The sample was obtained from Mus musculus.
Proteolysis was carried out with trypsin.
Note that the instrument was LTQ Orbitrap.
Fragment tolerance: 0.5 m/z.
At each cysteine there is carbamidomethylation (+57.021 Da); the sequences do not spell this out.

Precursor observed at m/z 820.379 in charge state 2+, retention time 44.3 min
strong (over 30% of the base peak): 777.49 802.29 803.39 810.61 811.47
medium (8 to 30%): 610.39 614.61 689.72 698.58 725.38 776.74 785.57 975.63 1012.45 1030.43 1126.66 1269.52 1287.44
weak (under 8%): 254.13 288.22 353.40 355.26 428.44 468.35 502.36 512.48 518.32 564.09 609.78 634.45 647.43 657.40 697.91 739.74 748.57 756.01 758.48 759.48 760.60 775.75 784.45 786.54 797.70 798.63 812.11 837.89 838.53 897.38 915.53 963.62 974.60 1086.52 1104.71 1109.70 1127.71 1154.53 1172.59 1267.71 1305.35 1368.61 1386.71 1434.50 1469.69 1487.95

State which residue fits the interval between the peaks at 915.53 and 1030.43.
A difference of 114.90 is observed; it matches aspartate (D), residue mass 115.03.

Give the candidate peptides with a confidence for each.
EDQYEHLDAADVTK[Label:13C(6)] - 0.99

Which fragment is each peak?
254.13 = y2; 353.40 = y3; 355.26 = b3-H2O; 468.35 = y4; 518.32 = b4-H2O; 610.39 = y6; 634.45 = y11++; 698.58 = y12++; 725.38 = y7; 756.01 = y13++; 784.45 = b6-H2O; 802.29 = b6; 811.47 = prec-H2O++; 838.53 = y8; 897.38 = b7-H2O; 915.53 = b7; 975.63 = y9; 1012.45 = b8-H2O; 1030.43 = b8; 1086.52 = y10-H2O; 1104.71 = y10; 1154.53 = b10-H2O; 1172.59 = b10; 1267.71 = y11; 1269.52 = b11-H2O; 1287.44 = b11; 1368.61 = b12-H2O; 1386.71 = b12; 1469.69 = b13-H2O

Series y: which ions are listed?
y2, y3, y4, y6, y7, y8, y9, y10, y11, y12 and y13.